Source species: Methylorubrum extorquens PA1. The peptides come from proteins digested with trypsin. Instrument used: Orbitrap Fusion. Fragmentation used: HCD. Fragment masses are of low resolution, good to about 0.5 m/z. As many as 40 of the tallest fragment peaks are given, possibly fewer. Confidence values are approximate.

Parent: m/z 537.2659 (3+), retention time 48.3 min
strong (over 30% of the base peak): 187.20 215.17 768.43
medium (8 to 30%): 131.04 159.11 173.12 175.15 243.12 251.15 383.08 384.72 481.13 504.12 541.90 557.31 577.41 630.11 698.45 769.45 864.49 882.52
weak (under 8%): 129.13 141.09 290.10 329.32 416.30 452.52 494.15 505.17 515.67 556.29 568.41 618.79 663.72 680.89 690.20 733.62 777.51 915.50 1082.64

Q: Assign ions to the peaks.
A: 175.15: y1 +R | 290.10: y2 +D | 556.29: y4 +HE | 768.43: y6 +PD | 384.72: y6(2+) | 882.52: y7 +N | 1082.64: y9 +SL | 541.90: y9(2+) | 577.41: y10(2+) +A | 698.45: y12(2+) +EL | 215.17: b2 +TI | 568.41: y10-H2O(2+) | 187.20: a2 | 769.45: y6 isotope

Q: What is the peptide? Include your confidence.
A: TIELASLNPDHEDR (confidence 99%)

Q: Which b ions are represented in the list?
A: b2.